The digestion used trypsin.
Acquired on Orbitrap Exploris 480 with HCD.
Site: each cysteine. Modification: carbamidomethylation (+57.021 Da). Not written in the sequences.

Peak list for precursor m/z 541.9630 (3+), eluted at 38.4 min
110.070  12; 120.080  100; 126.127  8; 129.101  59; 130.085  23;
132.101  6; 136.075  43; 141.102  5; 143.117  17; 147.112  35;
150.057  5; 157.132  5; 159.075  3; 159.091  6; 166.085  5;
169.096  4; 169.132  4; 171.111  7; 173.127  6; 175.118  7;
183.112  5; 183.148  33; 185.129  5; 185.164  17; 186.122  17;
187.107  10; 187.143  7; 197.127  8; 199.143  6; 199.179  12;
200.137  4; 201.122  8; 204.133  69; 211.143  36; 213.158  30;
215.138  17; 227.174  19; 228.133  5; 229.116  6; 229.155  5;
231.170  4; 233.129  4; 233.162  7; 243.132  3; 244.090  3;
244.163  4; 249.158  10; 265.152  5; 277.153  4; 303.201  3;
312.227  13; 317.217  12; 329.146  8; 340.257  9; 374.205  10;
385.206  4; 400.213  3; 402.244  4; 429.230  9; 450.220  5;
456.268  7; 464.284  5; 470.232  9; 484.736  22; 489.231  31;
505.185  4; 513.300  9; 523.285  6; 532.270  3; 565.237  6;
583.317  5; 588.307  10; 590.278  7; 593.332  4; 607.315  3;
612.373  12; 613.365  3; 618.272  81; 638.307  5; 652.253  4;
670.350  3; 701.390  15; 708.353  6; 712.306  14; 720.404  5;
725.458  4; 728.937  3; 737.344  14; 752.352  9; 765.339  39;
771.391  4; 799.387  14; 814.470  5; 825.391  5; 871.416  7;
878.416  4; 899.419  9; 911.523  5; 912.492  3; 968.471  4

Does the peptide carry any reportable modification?
Negative.

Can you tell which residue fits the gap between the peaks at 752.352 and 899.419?
It works out to 147.067, which fits phenylalanine (F) (residue mass 147.068).

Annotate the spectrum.
120.080 Imm-F, 129.101 y1-H2O, 130.085 y1-NH3, 136.075 Imm-Y, 147.112 y1, 211.143 b2-NH3, 229.155 y2-NH3, 303.201 y3, 385.206 internal-VGDI, 400.213 b4, 450.220 y8++, 513.300 b5, 523.285 y5, 612.373 b6, 638.307 y6, 670.350 y12++, 725.458 b7, 752.352 y7, 899.419 y8

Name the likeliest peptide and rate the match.
KVGDIVIFNDGYGVK, fairly confident, 95% or KVGDIVIFNDGYVGK, doubtful, 5%

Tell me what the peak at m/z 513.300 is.
m/z 513.300 is b5: the first 5 residues (KVGDI), charge 1+.

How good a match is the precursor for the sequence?
Against the calculated m/z of 541.9629, the error is +0.2 ppm.